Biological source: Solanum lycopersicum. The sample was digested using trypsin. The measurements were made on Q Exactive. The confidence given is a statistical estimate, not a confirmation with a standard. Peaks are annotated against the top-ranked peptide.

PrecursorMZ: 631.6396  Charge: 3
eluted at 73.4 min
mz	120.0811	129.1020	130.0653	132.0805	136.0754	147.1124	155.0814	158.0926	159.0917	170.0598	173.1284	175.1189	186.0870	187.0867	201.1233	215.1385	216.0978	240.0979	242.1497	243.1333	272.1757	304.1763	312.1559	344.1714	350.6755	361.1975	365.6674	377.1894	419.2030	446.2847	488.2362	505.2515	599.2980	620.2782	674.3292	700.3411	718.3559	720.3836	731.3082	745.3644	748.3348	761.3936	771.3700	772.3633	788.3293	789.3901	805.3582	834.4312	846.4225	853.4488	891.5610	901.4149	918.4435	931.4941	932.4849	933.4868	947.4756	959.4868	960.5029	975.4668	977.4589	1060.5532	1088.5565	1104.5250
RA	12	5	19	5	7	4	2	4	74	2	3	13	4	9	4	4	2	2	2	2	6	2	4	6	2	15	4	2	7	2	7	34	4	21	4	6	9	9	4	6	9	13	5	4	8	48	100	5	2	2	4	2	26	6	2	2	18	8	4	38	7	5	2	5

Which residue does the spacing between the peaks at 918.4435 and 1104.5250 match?
The two peaks differ by 186.0815; this matches tryptophan (W), residue mass 186.0793.

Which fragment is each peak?
175.1189 (y1), 361.1975 (y2), 505.2515 (y4), 620.2782 (y5), 748.3348 (y6), 805.3582 (y7), 918.4435 (y8), 1104.5250 (y9), 304.1763 (b2), 419.2030 (b3), 718.3559 (b6), 789.3901 (b7), 975.4668 (b8), 488.2362 (b8++), 1088.5565 (b9), 158.0926 (y1-NH3), 344.1714 (y2-NH3), 731.3082 (y6-NH3), 365.6674 (y6-H2O++), 788.3293 (y7-NH3), 901.4149 (y8-NH3), 599.2980 (b5-H2O), 700.3411 (b6-H2O), 350.6755 (b6-H2O++), 772.3633 (b7-NH3), 761.3936 (a7), 947.4756 (a8), 1060.5532 (a9), 186.0870 (GQ internal), 120.0811 (immonium F), 159.0917 (immonium W)

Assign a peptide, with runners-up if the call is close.
FRDPTTAWLGQDGSWR [99%]